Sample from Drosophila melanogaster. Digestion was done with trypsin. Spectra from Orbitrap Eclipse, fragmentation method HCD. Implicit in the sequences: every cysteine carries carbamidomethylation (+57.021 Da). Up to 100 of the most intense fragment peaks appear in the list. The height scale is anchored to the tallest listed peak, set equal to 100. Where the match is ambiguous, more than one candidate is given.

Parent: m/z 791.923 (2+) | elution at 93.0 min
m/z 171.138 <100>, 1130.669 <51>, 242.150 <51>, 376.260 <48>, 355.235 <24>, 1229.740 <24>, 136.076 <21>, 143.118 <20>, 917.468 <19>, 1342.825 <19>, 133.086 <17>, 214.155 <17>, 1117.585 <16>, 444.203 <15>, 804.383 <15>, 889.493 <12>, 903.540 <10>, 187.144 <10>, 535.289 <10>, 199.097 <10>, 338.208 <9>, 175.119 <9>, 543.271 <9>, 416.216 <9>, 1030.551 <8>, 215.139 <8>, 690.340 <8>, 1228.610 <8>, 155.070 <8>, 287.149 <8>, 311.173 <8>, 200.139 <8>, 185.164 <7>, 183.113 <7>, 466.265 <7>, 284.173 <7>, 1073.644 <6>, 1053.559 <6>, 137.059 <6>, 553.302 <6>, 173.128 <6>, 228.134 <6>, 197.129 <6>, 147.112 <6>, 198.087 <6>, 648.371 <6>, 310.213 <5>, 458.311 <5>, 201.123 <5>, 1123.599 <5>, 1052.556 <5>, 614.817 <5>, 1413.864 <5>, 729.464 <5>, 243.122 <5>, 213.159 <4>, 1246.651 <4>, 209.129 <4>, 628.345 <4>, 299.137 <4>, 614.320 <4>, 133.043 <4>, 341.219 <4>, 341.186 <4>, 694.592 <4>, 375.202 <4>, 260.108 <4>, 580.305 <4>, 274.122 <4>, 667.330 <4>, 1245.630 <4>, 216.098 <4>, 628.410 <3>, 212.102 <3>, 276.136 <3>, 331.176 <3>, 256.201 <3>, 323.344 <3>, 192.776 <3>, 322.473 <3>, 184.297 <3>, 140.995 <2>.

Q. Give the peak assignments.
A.
  147.112 y(1) +K
  284.173 y(2) +H
  444.203 y(3) +C
  543.271 y(4) +V
  690.340 y(5) +F
  804.383 y(6) +N
  917.468 y(7) +L
  1030.551 y(8) +L
  1117.585 y(9) +S
  1245.630 y(10) +Q
  338.208 b(3) +(-17.03)-QII
  466.265 b(4) +Q
  553.302 b(5) +S
  1228.610 y(10)-NH3
  614.320 y(10)-H2O++
  614.817 y(10)-NH3++
  535.289 b(5)-H2O
  648.371 b(6)-H2O
  197.129 a(2)
  310.213 a(3)
  341.219 internal LLN
  355.235 internal IIQ
  375.202 internal LNF
  133.043 immonium C(cam)

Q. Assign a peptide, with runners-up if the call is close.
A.
1. (-17.03)-QIIQSLLNFVCHK - almost certain, 99%

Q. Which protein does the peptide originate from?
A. FI17510p1 (Dmel\CG9917, Q9VXH7), residues 149 to 161; it is shared, with other genes numbering 1.

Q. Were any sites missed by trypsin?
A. The peptide contains none.